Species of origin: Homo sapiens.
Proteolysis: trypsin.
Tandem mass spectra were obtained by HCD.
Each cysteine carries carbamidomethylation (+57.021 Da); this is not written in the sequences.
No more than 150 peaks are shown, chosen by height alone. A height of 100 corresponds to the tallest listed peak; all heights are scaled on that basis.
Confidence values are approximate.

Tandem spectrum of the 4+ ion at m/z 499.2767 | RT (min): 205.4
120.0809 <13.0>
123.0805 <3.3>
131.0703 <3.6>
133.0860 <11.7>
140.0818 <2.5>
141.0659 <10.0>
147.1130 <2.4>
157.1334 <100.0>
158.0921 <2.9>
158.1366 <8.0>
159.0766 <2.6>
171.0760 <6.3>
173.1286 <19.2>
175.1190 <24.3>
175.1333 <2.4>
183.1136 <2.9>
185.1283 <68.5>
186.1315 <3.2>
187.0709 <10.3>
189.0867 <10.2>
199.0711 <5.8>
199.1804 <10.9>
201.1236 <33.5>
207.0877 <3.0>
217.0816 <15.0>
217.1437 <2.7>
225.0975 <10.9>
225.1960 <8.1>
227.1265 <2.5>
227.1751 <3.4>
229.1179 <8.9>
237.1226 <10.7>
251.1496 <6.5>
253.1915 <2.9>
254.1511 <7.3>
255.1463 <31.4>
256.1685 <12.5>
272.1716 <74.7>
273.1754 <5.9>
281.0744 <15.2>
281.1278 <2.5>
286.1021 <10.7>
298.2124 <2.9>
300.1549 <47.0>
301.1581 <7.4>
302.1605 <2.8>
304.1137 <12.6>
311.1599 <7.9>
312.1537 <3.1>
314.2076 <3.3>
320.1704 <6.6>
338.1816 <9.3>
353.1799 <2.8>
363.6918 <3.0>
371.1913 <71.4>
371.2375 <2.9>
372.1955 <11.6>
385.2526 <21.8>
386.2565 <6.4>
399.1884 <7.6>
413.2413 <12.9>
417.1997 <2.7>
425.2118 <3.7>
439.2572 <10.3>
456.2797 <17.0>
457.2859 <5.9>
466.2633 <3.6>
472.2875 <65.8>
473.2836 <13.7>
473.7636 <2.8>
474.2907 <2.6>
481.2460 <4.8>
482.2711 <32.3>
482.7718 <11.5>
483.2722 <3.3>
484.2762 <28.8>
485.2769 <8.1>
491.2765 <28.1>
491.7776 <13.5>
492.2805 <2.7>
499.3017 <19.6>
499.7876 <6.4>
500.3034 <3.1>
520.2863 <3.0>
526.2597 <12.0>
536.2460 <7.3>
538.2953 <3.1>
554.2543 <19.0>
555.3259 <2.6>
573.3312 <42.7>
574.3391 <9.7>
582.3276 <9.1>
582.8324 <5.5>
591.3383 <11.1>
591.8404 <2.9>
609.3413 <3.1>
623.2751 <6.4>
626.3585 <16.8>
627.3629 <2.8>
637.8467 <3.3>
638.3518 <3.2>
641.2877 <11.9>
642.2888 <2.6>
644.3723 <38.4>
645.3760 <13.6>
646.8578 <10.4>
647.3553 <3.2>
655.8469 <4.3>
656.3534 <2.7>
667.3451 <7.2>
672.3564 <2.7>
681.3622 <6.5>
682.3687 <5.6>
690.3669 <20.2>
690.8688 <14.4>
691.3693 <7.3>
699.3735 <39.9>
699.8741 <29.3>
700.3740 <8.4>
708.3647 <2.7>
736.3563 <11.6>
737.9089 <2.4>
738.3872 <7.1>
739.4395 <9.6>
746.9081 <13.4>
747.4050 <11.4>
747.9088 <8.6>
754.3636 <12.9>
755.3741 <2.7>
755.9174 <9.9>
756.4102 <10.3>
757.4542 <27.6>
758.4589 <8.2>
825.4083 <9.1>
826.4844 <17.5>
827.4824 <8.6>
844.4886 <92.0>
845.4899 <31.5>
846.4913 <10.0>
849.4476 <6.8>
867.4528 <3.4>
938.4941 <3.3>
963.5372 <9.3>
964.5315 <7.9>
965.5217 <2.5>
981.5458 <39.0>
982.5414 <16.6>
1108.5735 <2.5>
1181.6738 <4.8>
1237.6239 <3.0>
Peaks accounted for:
* 175.12 = y1
* 272.17 = y2
* 385.25 = y3
* 472.29 = y4
* 573.33 = y5
* 644.37 = y6
* 757.45 = y7
* 844.49 = y8
* 981.55 = y9
* 491.28 = y9^2+
* 1181.67 = y11
* 591.34 = y11^2+
* 655.85 = y12^2+
* 699.37 = y13^2+
* 755.92 = y14^2+
* 185.13 = b2
* 256.17 = b3
* 371.19 = b4
* 484.28 = b5
* 158.09 = y1-NH3
* 255.15 = y2-NH3
* 555.33 = y5-H2O
* 626.36 = y6-H2O
* 739.44 = y7-H2O
* 826.48 = y8-H2O
* 963.54 = y9-H2O
* 482.27 = y9-H2O^2+
* 582.33 = y11-H2O^2+
* 646.86 = y12-H2O^2+
* 690.37 = y13-H2O^2+
* 746.91 = y14-H2O^2+
* 353.18 = b4-H2O
* 466.26 = b5-H2O
* 157.13 = a2
* 456.28 = a5
* 159.08 = internal-AD-CO
* 171.08 = internal-TS-H2O
* 173.13 = internal-LS-CO
* 183.11 = internal-LS-H2O
* 187.07 = internal-AD
* 189.09 = internal-TS
* 199.07 = internal-SE-H2O
* 199.18 = internal-IL-CO
* 201.12 = internal-LS
* 207.09 = internal-HS-H2O
* 217.08 = internal-SE
* 225.10 = internal-HS
* 227.18 = internal-IL
* 229.12 = internal-DI
* 251.15 = internal-LH
* 286.10 = internal-SES-H2O
* 300.15 = internal-LAD
* 304.11 = internal-SES
* 314.21 = internal-ILS
* 320.17 = internal-SLH-H2O
* 338.18 = internal-SLH
* 413.24 = internal-LADI
* 417.20 = internal-LSES
* 425.21 = internal-SLHS
* 158.14 = a2 13C
* 186.13 = b2 13C
* 273.18 = y2 13C
* 301.16 = internal-LAD 13C
* 302.16 = internal-LAD 13C2
* 372.20 = b4 13C
* 386.26 = y3 13C
* 457.29 = a5 13C
* 482.77 = y9-H2O^2+ 13C
* 483.27 = y9-H2O^2+ 13C2
* 485.28 = b5 13C
* 491.78 = y9^2+ 13C
* 492.28 = y9^2+ 13C2
* 574.34 = y5 13C
* 582.83 = y11-H2O^2+ 13C
* 591.84 = y11^2+ 13C
* 627.36 = y6-H2O 13C
* 645.38 = y6 13C
* 647.36 = y12-H2O^2+ 13C
* 656.35 = y12^2+ 13C
* 690.87 = y13-H2O^2+ 13C
* 691.37 = y13-H2O^2+ 13C2
* 699.87 = y13^2+ 13C
* 700.37 = y13^2+ 13C2
* 747.41 = y14-H2O^2+ 13C
* 747.91 = y14-H2O^2+ 13C2
* 758.46 = y7 13C
* 827.48 = y8-H2O 13C
* 845.49 = y8 13C
* 846.49 = y8 13C2
* 982.54 = y9 13C
Best hit: ALADILSESLHSLATSLPR
Chance of being right: 99%
Mods: none | Formula: C87H148N24O29 | Theoretical neutral mass: 1993.0844 Da | Intensity explained: 80% | Protein: TELO2-interacting protein 1 homolog (TTI1, O43156) | Precursor neutral mass: 1993.078 Da